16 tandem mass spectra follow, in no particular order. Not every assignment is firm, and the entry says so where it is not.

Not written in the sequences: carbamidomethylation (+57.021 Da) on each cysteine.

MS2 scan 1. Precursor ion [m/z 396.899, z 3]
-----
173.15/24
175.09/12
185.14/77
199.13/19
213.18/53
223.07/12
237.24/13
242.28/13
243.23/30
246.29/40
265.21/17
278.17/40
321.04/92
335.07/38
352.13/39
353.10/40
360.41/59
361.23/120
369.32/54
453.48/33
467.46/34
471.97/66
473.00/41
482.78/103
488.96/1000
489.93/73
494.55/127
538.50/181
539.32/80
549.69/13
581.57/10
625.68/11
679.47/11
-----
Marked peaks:
- 321.04: y3
- 453.48: y8++
- 488.96: y9++
- 538.50: y10++
- 213.18: b2
- 185.14: a2
Likeliest peptide: LVALIDKDSSK
Reliability: probable, 85%
Modified residues: none
Molecular formula: C52H93N13O18
Intensity explained: 56%
Measured neutral mass: 1187.675 Da

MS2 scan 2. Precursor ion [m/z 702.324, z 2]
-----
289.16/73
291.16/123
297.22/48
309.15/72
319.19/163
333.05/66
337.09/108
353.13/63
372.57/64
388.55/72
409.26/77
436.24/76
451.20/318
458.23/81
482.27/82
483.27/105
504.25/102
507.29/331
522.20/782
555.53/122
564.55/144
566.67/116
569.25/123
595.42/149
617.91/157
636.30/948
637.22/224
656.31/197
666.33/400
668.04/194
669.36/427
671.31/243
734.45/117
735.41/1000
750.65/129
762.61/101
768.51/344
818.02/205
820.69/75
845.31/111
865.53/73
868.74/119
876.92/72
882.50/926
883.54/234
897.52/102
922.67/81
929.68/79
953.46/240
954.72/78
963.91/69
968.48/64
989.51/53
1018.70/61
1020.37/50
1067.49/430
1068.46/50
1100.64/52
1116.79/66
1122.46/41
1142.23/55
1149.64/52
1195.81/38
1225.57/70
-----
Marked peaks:
- 289.16: y2
- 436.24: y3
- 507.29: y4
- 636.30: y5
- 735.41: y6
- 882.50: y7
- 953.46: y8
- 1067.49: y9
- 337.09: b2
- 451.20: b3
- 522.20: b4
- 669.36: b5
- 768.51: b6
- 897.52: b7
- 968.48: b8
- 319.19: b2-H2O
- 504.25: b4-H2O
- 309.15: a2
- 637.22: y5 isotope
- 883.54: y7 isotope
- 1068.46: y9 isotope
Likeliest peptide: [Acetyl]-FFNAFVEAM[Oxidation]NR
Reliability: probable, 90%
Modified residues: acetylation on the N-terminus and oxidation on M9
Molecular formula: C64H90N16O18S
Intensity explained: 61%
Measured neutral mass: 1402.633 Da

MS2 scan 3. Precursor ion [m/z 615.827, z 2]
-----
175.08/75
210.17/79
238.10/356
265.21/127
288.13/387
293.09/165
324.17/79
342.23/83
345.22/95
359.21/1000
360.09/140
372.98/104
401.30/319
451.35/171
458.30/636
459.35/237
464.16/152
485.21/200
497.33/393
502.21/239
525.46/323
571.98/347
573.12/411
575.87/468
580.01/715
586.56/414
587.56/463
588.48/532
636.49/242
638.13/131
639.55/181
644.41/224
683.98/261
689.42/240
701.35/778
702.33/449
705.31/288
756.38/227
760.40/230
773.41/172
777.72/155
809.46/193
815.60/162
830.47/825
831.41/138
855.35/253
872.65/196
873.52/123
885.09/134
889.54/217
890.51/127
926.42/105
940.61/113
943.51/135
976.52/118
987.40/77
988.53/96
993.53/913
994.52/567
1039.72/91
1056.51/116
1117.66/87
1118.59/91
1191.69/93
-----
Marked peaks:
- 175.08: y1
- 288.13: y2
- 458.30: y4
- 587.56: y5
- 644.41: b5
- 773.41: b6
- 943.51: b8
- 1056.51: b9
- 756.38: b6-NH3
- 926.42: b8-NH3
- 342.23: b3-NH3 or y3-NH3
- 359.21: y3 or b3
- 855.35: b7-NH3 or y7-NH3
- 872.65: y7 or b7
- 459.35: y4 isotope
Likeliest peptide: TQ[Deamidated]QEREVALR
Reliability: possible, 60%
Alternatives: TQQ[Deamidated]EREVALR (unlikely, 30%)
Measured neutral mass: 1229.639 Da

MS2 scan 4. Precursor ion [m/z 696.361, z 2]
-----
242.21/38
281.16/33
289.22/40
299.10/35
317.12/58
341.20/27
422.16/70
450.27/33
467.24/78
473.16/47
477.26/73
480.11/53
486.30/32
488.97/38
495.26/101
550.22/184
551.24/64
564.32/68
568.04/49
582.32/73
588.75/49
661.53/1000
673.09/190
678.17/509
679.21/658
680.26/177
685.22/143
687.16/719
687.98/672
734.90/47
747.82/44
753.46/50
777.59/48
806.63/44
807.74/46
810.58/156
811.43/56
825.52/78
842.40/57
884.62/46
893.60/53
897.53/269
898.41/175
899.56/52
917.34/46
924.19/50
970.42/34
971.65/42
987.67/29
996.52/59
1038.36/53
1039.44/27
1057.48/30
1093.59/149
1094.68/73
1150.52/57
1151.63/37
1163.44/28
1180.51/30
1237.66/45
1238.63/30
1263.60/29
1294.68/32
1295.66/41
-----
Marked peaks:
- 422.16: y4
- 550.22: y6
- 810.58: y8
- 897.53: y9
- 996.52: y10
- 1093.59: y11
- 1150.52: y12
- 1237.66: y13
- 1294.68: y14
- 242.21: b3
- 299.10: b4
- 495.26: b6
- 582.32: b7
- 842.40: b9
- 970.42: b11
- 1057.48: b12
- 317.12: y3-H2O
- 281.16: b4-H2O
- 477.26: b6-H2O
- 564.32: b7-H2O
- 467.24: a6
- 687.16: prec-H2O++
- 551.24: y6 isotope
- 811.43: y8 isotope
- 898.41: y9 isotope
- 1094.68: y11 isotope
- 1151.63: y12 isotope
- 1238.63: y13 isotope
Likeliest peptide: PGSGPVSIFGASTSK
Reliability: confident, 99%
Modified residues: none
Molecular formula: C61H98N16O21
Intensity explained: 38%
Measured neutral mass: 1390.707 Da

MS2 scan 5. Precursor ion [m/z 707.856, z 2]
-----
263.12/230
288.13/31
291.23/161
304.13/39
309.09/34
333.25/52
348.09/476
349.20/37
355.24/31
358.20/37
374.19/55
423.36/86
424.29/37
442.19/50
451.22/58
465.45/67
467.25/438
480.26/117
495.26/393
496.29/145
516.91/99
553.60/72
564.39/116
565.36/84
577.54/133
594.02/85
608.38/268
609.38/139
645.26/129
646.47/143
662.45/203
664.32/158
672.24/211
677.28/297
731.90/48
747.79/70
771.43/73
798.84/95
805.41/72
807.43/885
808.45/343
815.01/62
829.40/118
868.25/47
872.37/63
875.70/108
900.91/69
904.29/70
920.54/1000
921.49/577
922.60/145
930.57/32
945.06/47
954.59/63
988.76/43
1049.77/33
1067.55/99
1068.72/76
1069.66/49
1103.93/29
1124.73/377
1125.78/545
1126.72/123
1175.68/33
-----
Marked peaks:
- 333.25: y2
- 480.26: y3
- 609.38: y4
- 807.43: y6
- 920.54: y7
- 1067.55: y8
- 1124.73: y9
- 291.23: b2
- 348.09: b3
- 495.26: b4
- 608.38: b5
- 263.12: a2
- 467.25: a4
- 496.29: b4 isotope
- 808.45: y6 isotope
- 921.49: y7 isotope
- 1068.72: y8 isotope
Likeliest peptide: [Delta:H(2)C(2)]-TYGFLTPEFWK
Reliability: probable, 90%
Modified residues: an acetaldehyde adduct on the N-terminus
Intensity explained: 57%
Measured neutral mass: 1413.697 Da

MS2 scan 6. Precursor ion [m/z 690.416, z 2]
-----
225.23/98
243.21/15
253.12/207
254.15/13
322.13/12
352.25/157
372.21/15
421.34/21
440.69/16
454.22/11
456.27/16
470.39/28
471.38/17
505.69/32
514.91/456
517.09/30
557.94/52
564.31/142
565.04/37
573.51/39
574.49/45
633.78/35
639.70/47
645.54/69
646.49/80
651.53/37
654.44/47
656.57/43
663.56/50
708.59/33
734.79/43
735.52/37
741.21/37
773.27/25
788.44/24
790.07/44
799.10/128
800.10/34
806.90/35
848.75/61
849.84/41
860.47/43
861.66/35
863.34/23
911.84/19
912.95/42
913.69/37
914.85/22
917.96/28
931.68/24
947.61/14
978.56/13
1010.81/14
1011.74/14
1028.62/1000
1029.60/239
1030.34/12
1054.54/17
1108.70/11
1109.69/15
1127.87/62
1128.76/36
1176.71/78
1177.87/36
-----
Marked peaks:
- 574.49: y6
- 645.54: y7
- 860.47: y9
- 931.68: y10
- 1028.62: y11
- 514.91: y11++
- 1127.87: y12
- 564.31: y12++
- 253.12: b2
- 352.25: b3
- 735.52: b7
- 863.34: b9
- 1176.71: b12
- 788.44: b8-H2O
- 225.23: a2
- 421.34: a4
- 1029.60: y11 isotope
- 1128.76: y12 isotope
- 1177.87: b12 isotope
Likeliest peptide: [Delta:H(2)C(2)]-LLVPASQAGSLIGK
Reliability: likely, 80%
Measured neutral mass: 1378.817 Da

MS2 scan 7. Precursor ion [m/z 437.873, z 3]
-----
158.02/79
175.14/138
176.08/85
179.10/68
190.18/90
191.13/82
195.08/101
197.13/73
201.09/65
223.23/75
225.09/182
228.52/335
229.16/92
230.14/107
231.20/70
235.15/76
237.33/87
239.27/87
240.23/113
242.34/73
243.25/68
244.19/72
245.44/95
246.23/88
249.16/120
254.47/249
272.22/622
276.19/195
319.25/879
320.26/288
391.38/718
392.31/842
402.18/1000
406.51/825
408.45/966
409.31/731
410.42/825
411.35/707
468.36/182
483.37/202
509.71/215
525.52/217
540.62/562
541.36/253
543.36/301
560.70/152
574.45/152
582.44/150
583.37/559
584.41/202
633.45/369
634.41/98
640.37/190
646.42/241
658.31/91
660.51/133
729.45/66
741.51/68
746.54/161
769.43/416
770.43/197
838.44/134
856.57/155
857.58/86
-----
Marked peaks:
- 175.14: y1
- 319.25: y3
- 543.36: y5
- 272.22: y5++
- 225.09: y6+++
- 729.45: y7
- 197.13: b2
- 468.36: b4
- 583.37: b5
- 640.37: b6
- 769.43: b7
- 856.57: b8
- 158.02: y1-NH3
- 179.10: b2-H2O
- 838.44: b8-H2O
- 584.41: b5 isotope
- 770.43: b7 isotope
- 857.58: b8 isotope
Likeliest peptide: [Delta:H(2)C(2)]-LGRDDGESHGSR
Reliability: probable, 85%
Modified residues: an acetaldehyde adduct on the N-terminus
Intensity explained: 27%
Measured neutral mass: 1310.597 Da

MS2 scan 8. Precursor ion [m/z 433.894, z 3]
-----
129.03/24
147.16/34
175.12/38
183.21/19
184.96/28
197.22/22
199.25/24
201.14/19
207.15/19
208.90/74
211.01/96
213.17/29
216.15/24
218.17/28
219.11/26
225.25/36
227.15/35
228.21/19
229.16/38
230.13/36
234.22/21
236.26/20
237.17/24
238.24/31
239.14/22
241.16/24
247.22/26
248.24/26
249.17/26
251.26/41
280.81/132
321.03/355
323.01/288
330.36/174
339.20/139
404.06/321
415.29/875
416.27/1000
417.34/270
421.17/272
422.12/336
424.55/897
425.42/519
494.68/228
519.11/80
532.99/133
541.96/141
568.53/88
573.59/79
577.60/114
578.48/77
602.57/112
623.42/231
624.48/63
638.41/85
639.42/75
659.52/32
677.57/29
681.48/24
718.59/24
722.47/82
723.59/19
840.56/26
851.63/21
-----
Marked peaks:
- 147.16: y1
- 218.17: y2
- 623.42: y5
- 722.47: y6
- 851.63: y7
- 494.68: y8++
- 677.57: b5
- 339.20: b5++
- 404.06: b6++
- 541.96: b8++
- 577.60: b9++
- 532.99: b8-H2O++
- 568.53: b9-H2O++
- 330.36: b5-H2O++ or y8+++
- 624.48: y5 isotope
- 723.59: y6 isotope
Likeliest peptide: [Acetyl]-LRHEVEEFAK
Reliability: possible, 55%
Measured neutral mass: 1298.660 Da

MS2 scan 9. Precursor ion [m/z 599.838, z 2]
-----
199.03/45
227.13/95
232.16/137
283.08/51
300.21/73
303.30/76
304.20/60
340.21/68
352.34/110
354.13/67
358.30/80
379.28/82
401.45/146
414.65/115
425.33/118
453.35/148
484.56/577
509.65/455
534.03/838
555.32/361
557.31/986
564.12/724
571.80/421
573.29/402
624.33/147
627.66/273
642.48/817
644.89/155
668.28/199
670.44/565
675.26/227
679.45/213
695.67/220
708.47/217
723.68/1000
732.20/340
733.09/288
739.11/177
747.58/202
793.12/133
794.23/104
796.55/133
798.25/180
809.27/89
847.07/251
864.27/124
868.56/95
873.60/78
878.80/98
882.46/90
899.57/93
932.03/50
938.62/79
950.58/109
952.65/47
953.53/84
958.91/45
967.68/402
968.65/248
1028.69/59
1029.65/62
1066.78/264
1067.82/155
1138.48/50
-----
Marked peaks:
- 232.16: y2
- 557.31: y5
- 670.44: y6
- 899.57: y8
- 1028.69: y9
- 571.80: y10++
- 300.21: b3
- 401.45: b4
- 642.48: b6
- 868.56: b8
- 967.68: b9
- 484.56: b9++
- 1066.78: b10
- 534.03: b10++
- 882.46: y8-NH3
- 624.33: b6-H2O
- 950.58: b9-NH3
- 968.65: b9 isotope
- 1067.82: b10 isotope
Likeliest peptide: GIETKLPEVVN
Reliability: confident, 99%
Modified residues: none
Molecular formula: C53H91N13O18
Intensity explained: 43%
Measured neutral mass: 1197.661 Da

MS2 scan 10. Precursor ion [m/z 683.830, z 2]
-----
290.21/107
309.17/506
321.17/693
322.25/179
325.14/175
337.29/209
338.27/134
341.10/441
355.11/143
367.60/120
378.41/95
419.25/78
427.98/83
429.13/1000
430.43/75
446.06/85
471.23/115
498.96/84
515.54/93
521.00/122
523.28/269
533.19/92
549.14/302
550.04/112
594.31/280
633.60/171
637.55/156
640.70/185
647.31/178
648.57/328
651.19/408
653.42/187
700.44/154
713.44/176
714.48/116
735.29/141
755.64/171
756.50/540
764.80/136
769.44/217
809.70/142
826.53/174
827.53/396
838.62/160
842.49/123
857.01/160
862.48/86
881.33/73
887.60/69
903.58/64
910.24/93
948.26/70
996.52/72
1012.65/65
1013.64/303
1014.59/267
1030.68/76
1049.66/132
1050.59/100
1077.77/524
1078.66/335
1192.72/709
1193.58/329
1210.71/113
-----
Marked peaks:
- 290.21: y2
- 419.25: y3
- 1030.68: y8
- 337.29: b2
- 523.28: b3
- 594.31: b4
- 1077.77: b8
- 1192.72: b9
- 826.53: y7-H2O
- 1012.65: y8-H2O
- 309.17: a2
- 1078.66: b8 isotope
Likeliest peptide: [Delta:H(2)C(2)]-FYWAPTREDR
Reliability: probable, 85%
Modified residues: an acetaldehyde adduct on the N-terminus
Intensity explained: 25%
Measured neutral mass: 1365.645 Da

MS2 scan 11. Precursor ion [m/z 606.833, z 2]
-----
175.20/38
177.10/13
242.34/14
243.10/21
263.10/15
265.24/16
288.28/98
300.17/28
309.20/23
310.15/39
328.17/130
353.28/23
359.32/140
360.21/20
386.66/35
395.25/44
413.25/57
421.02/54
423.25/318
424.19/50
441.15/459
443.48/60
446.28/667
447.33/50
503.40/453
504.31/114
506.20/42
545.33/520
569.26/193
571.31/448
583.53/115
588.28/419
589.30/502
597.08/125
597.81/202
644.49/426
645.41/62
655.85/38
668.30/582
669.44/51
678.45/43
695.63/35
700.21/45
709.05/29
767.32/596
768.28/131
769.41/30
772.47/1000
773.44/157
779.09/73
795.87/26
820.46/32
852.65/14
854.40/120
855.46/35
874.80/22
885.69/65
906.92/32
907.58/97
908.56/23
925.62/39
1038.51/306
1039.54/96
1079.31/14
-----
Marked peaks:
- 175.20: y1
- 288.28: y2
- 359.32: y3
- 446.28: y4
- 545.33: y5
- 668.30: b6
- 767.32: b7
- 854.40: b8
- 1038.51: b10
- 907.58: b9-H2O
- 569.26: a5
- 597.81: prec-H2O++
- 360.21: y3 isotope
- 447.33: y4 isotope
- 669.44: b6 isotope
- 768.28: b7 isotope
- 855.46: b8 isotope
- 1039.54: b10 isotope
Likeliest peptide: [Delta:H(2)C(2)]-QVLDDAVSALR
Reliability: probable, 85%
Modified residues: an acetaldehyde adduct on the N-terminus
Intensity explained: 40%
Measured neutral mass: 1211.651 Da

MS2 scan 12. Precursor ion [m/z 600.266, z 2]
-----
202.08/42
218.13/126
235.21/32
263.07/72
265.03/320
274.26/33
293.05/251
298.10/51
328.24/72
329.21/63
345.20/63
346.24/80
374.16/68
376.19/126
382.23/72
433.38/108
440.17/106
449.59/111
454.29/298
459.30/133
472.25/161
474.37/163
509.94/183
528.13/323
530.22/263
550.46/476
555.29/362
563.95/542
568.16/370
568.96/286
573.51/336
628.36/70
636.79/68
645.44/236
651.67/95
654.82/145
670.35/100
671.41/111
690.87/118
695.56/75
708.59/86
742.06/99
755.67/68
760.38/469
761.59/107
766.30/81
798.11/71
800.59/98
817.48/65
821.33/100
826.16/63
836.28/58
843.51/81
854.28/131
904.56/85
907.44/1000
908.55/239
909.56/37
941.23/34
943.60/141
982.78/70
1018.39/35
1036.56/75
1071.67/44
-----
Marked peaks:
- 218.13: y2
- 346.24: y3
- 459.30: y4
- 530.22: y5
- 645.44: y6
- 760.38: y7
- 907.44: y8
- 454.29: y8++
- 293.05: b2
- 440.17: b3
- 555.29: b4
- 854.28: b7
- 328.24: y3-H2O
- 628.36: y6-NH3
- 1018.39: y9-H2O
- 836.28: b7-H2O
- 265.03: a2
- 908.55: y8 isotope
Likeliest peptide: YEM[Oxidation]DDALQAK
Reliability: confident, 99%
Modified residues: oxidation on M3
Molecular formula: C50H78N12O20S
Intensity explained: 42%
Measured neutral mass: 1198.517 Da

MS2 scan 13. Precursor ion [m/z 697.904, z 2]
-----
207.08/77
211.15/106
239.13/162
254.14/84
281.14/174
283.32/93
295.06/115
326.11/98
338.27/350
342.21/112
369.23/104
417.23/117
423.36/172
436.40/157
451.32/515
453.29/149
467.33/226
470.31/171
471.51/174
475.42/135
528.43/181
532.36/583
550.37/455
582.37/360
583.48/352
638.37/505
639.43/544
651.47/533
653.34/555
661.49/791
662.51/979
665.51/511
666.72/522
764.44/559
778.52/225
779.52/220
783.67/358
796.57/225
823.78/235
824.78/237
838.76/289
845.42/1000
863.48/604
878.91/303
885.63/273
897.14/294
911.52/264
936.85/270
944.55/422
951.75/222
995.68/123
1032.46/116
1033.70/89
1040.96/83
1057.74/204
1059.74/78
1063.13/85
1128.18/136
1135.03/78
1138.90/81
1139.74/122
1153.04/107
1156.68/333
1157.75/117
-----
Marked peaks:
- 417.23: y3
- 532.36: y4
- 845.42: y7
- 944.55: y8
- 1057.74: y9
- 1156.68: y10
- 239.13: b2
- 338.27: b3
- 451.32: b4
- 550.37: b5
- 665.51: b6
- 764.44: b7
- 863.48: b8
- 211.15: a2
- 423.36: a4 or y7++
- 1157.75: y10 isotope
Likeliest peptide: [Delta:H(2)C(2)]-LVVIVDVVDQNR
Reliability: probable, 85%
Modified residues: an acetaldehyde adduct on the N-terminus
Intensity explained: 35%
Measured neutral mass: 1393.793 Da

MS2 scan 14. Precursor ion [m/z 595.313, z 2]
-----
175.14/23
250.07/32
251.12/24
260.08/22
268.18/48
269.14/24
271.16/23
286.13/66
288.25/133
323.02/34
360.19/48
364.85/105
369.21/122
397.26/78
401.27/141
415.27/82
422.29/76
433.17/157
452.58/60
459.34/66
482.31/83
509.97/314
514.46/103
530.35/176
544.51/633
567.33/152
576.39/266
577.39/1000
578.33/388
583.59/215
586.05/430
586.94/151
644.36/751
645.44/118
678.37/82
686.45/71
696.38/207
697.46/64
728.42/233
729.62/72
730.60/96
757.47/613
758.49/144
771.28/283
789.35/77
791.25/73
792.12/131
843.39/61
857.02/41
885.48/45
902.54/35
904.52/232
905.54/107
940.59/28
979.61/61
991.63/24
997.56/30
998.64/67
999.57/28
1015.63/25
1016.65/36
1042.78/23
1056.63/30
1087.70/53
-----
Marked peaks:
- 175.14: y1
- 288.25: y2
- 401.27: y3
- 530.35: y4
- 644.36: y5
- 757.47: y6
- 904.52: y7
- 509.97: y8++
- 286.13: b2
- 433.17: b3
- 789.35: b6
- 902.54: b7
- 1015.63: b8
- 271.16: y2-NH3
- 268.18: b2-H2O
- 415.27: b3-H2O
- 771.28: b6-H2O
- 885.48: b7-NH3
- 997.56: b8-H2O
- 586.05: prec-H2O++
- 645.44: y5 isotope
- 758.49: y6 isotope
- 905.54: y7 isotope
Likeliest peptide: [Acetyl]-ENFINELIR
Reliability: likely, 75%
Measured neutral mass: 1188.611 Da

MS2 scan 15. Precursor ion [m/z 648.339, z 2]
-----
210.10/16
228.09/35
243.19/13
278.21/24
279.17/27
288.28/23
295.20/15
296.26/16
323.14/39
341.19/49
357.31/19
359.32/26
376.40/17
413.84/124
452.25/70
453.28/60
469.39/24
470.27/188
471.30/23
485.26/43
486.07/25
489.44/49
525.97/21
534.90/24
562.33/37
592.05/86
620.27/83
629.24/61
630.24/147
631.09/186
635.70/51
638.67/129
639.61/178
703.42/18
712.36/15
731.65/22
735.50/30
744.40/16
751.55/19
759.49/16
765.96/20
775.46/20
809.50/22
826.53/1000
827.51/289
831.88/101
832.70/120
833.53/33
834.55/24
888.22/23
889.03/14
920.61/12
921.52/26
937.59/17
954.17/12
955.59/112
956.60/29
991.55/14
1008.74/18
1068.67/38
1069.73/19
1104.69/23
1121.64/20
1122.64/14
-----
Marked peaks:
- 288.28: y2
- 359.32: y3
- 826.53: y7
- 413.84: y7++
- 955.59: y8
- 1068.67: y9
- 534.90: y9++
- 592.05: y10++
- 228.09: b2
- 341.19: b3
- 470.27: b4
- 1121.64: b10
- 323.14: b3-H2O
- 452.25: b4-H2O
- 1104.69: b10-NH3
- 639.61: prec-H2O++
- 471.30: b4 isotope
- 827.51: y7 isotope
- 956.60: y8 isotope
- 1069.73: y9 isotope
- 1122.64: b10 isotope
Likeliest peptide: [Acetyl]-ANLEPQNQALR
Reliability: likely, 65%
Measured neutral mass: 1294.663 Da

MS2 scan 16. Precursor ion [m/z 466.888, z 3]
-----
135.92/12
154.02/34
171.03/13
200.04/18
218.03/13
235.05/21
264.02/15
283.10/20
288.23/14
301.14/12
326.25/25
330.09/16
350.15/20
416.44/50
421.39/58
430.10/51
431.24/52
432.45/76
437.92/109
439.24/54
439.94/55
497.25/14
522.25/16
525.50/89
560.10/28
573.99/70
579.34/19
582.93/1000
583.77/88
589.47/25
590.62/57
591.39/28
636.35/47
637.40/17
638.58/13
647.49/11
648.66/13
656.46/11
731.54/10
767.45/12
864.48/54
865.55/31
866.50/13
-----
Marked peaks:
- 636.35: y6
- 767.45: y7
- 864.48: y8
- 525.50: y10++
- 582.93: y11++
- 437.92: y12+++
- 235.05: b2
- 350.15: b3
- 439.24: b9++
- 573.99: y11-H2O++
- 637.40: y6 isotope
- 865.55: y8 isotope
Likeliest peptide: SM[Oxidation]N[Deamidated]GKPMGGSFLR
Reliability: confident, 98%
Modified residues: oxidation on M2 and deamidation on N3
Molecular formula: C58H95N17O19S2
Intensity explained: 63%
Measured neutral mass: 1397.642 Da

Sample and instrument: This sample is of Arabidopsis thaliana origin. Digested with trypsin. Measured on LTQ Orbitrap Velos. Fragment masses are of low resolution, good to about 0.5 m/z.